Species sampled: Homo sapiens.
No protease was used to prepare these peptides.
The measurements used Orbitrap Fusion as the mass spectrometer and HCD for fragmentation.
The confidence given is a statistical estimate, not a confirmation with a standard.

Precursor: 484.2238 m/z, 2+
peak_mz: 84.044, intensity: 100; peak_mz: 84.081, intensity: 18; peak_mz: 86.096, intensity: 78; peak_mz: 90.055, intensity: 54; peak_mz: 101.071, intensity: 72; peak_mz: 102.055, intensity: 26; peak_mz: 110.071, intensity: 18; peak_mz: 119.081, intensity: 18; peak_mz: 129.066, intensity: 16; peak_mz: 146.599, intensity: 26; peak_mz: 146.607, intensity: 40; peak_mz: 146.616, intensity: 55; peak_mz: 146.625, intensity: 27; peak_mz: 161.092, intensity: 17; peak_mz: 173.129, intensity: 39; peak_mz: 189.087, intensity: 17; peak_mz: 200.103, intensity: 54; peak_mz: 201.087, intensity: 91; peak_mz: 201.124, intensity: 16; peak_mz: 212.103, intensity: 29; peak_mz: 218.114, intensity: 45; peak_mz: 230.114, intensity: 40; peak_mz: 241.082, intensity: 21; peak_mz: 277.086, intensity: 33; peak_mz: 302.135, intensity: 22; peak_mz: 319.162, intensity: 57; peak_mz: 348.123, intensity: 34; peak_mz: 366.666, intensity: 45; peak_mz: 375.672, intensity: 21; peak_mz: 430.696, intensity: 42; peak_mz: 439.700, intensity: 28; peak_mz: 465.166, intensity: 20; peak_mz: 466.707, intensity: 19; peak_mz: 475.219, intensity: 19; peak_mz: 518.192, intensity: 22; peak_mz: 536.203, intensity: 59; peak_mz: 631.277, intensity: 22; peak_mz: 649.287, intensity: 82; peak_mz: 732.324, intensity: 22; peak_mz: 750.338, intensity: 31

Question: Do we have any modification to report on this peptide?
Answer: The answer is yes: oxidation on M3.

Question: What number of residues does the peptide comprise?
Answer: Length: 9 residues.

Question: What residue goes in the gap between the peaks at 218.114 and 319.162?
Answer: The step is 101.048; threonine (T) has residue mass 101.048 and matches it.

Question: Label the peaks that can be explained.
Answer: {"90.055": "y1", "218.114": "y2", "319.162": "y3", "189.087": "b2", "465.166": "b4", "536.203": "b5", "649.287": "b6", "750.338": "b7", "200.103": "y2-H2O", "201.087": "y2-NH3", "302.135": "y3-NH3", "518.192": "b5-H2O", "631.277": "b6-H2O", "732.324": "b7-H2O", "161.092": "a2", "475.219": "parent-H2O²⁺", "212.103": "int(TQ-H2O)", "230.114": "int(TQ)", "277.086": "int(M[Oxidation]E)", "348.123": "int(M[Oxidation]EA)", "84.044": "imm(E-H2O)", "86.096": "imm(L/I)", "101.071": "imm(Q)", "102.055": "imm(E)"}

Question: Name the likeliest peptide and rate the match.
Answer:
1. STM[Oxidation]EALTQA - very strong

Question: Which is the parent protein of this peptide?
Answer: CUGBP Elav-like family member 1 (CELF1, Q92879), residues 354 to 362.

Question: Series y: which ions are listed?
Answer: y1, y2 and y3.